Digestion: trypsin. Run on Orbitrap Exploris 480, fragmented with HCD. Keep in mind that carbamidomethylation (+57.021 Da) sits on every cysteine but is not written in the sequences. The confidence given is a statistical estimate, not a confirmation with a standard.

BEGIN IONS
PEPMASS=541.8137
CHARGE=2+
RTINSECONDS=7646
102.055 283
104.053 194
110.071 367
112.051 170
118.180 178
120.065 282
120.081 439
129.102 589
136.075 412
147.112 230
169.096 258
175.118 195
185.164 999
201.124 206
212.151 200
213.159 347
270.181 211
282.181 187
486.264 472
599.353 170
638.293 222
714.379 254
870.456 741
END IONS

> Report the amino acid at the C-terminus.
Lysine, symbol K.

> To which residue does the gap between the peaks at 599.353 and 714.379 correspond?
The observed gap, 115.026, agrees with the residue mass of aspartate (D), 115.027.

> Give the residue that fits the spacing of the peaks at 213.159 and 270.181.
Taking the difference yields 57.022, in agreement with glycine (G), residue mass 57.021.

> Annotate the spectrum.
147.112 y1
486.264 y4
599.353 y5
714.379 y6
870.456 y8
213.159 b2
270.181 b3
129.102 y1-H2O
185.164 a2

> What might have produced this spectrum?
IVGVDLPQNK (99%)

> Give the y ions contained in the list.
y1, y4, y5, y6 and y8.

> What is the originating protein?
Small ribosomal subunit protein uS13 (rpsM, Q8A499, Bacteroides thetaiotaomicron), residues 5 to 14 (other genes whose proteins hold it: 2).

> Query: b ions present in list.
b2 and b3.